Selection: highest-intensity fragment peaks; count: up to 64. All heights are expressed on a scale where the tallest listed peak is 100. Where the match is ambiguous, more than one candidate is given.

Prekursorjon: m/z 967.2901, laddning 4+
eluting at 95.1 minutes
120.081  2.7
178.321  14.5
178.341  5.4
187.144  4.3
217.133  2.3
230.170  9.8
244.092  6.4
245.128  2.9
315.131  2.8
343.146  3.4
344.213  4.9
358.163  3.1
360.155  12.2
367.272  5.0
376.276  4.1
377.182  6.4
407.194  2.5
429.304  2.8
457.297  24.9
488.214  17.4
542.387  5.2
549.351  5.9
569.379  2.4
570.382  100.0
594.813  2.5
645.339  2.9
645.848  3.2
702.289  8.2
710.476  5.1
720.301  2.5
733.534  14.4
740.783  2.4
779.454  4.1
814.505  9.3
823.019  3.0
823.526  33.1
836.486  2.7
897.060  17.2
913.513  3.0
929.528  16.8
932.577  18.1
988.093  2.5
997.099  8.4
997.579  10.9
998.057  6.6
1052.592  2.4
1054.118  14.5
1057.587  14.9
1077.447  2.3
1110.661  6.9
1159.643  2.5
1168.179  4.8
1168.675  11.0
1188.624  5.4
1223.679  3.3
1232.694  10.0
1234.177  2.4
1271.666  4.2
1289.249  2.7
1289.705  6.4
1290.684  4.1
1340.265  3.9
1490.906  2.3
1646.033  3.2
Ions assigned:
  376.276 y1+ +K[+229.1629]
  733.534 y2+ +K[+229.1629]
  367.272 y2++
  710.476 y6++
  1646.033 y8+ +PE
  823.526 y8++
  549.351 y8+++
  897.060 y9++ +F
  932.577 y10++ +A
  997.099 y11++ +E
  1054.118 y12++ +N
  1110.661 y13++ +L
  740.783 y13+++
  1168.179 y14++ +D
  1232.694 y15++ +E
  1289.249 y16++ +I
  344.213 b1+ +[+229.1629]-N
  457.297 b2+ +L
  570.382 b3+ +I
  814.505 b5+ +PF
  929.528 b6+ +D
  1057.587 b7+ +Q
  1188.624 b8+ +M
  988.093 y11-H2O++
  1223.679 y15-H2O++
  1271.666 b9-H2O+
  429.304 a2+
  542.387 a3+
  217.133 PF-CO internal
  244.092 DQ internal
  245.128 PF internal
  315.131 NEA internal
  358.163 IED internal
  360.155 PFD internal
  488.214 PFDQ internal
  720.301 PFDQMT internal
  913.513 PETK[+229.1629]LD internal
  120.081 imm. F
  230.170 cleaved tag
  1168.675 y14++ iso1
Likeliest peptide: [+229.1629]-NLIPFDQMTIEDLNEAFPETK[+229.1629]LDK[+229.1629]K[+229.1629] (confidence 99%)
Chemical formula: C164[13C]16H289N35[15N]4O51S; Calculated monoisotopic mass: 3865.1359 Da; Explained intensity: 80%; Backbone bonds with an ion: 19 of 24; Protein: ATP synthase peripheral stalk subunit d, mitochondrial (ATP5PD, O75947)

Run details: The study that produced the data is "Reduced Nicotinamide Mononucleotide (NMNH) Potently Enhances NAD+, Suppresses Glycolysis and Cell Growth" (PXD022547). The analysed material came from Homo sapiens. The sample: material: cultured cells. The digestion used trypsin. The spectra come from Orbitrap Fusion Lumos, and fragmentation was by HCD.